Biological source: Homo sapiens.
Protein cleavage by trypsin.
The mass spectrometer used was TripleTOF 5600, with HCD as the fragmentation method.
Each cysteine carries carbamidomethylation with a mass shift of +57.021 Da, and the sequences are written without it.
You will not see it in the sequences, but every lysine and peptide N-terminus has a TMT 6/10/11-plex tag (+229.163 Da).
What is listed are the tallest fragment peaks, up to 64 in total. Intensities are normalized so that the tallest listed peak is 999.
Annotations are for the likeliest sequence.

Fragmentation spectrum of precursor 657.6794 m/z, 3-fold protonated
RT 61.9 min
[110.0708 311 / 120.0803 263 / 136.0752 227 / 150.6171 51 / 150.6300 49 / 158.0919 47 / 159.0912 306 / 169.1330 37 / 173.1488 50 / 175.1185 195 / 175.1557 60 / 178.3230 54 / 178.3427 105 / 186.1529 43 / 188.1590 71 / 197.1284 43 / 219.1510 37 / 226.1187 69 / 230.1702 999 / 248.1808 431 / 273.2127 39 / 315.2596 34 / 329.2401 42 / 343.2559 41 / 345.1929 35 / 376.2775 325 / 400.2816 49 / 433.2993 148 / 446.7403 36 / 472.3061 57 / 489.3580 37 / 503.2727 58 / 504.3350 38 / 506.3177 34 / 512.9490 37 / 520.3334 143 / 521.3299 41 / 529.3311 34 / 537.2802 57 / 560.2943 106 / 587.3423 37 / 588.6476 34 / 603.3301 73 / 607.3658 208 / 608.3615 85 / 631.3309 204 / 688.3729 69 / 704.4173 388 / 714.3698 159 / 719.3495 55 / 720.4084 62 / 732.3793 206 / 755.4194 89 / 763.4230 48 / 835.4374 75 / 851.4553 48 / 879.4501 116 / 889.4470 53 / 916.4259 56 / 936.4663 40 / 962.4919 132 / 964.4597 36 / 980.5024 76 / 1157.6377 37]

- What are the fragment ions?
  376.2775,y1
433.2993,y2
520.3334,y3
607.3658,y4
704.4173,y5
345.1929,b1
503.2727,b3
560.2943,b4
631.3309,b5
732.3793,b6
879.4501,b7
980.5024,b8
714.3698,b6-H2O
962.4919,b8-H2O
851.4553,a7
120.0803,immonium F
159.0912,immonium W
230.1702,tag ion

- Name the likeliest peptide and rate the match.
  {"DASGATFTWTPSSGK": "secure, 99%"}

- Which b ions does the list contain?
  b1, b3, b4, b5, b6, b7 and b8.

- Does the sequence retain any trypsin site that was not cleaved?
  No missed sites.

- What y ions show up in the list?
  y1, y2, y3, y4 and y5.

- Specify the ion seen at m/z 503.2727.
  What appears at m/z 503.2727 is b3, namely the first 3 residues (DAS), charge 1+.